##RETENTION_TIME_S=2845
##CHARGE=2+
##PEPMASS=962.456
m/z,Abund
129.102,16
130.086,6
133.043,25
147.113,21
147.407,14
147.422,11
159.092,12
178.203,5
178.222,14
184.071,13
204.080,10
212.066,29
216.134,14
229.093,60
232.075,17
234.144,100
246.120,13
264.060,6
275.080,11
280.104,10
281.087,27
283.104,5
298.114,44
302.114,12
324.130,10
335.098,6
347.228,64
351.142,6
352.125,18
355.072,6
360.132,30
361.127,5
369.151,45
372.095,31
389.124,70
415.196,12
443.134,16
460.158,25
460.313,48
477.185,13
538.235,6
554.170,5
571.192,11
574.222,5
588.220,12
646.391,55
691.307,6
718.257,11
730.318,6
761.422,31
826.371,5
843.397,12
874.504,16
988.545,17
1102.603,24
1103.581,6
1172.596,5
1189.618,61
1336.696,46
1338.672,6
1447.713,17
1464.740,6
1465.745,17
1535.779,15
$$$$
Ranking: {"NNC[+57.0215]AQFSNNLDWLISK": "99%"}
Modified residues: carbamidomethylation on C3
Calculated monoisotopic mass: 1922.8945 Da
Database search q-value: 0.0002
Precursor neutral mass: 1922.897 Da
Explained peaks: 234.14: y2; 389.12: b3; 347.23: y3; 1189.62: y10; 229.09: b2; 646.39: y5; 460.31: y4; 1336.70: y11; 761.42: y6; 372.10: b3-NH3; 360.13: int. C[+57.0215]AQ; 212.07: b2-NH3; 460.16: b4; 133.04: imm(C(cam)); 147.11: y1; 1447.71: y12-NH3; 988.55: y8; 232.08: int. C[+57.0215]A; 129.10: y1-H2O; 443.13: b4-NH3; 874.50: y7; 1535.78: y13; 216.13: y2-H2O; 588.22: b5; 159.09: imm(W); 415.20: int. LDW; 302.11: int. DW; 571.19: b5-NH3; 275.08: int. NC[+57.0215]; 718.26: b6-NH3; 204.08: int. C[+57.0215]A-CO; 1464.74: y12; 130.09: y1-NH3; 361.13: a3; 1172.60: y10-NH3

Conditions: Recorded for this sample: run type: standard; material: synthetic tryptic peptide pool. MS/MS on Orbitrap Fusion ETD, fragmentation by HCD. No biological sample was used; the peptides were synthesised.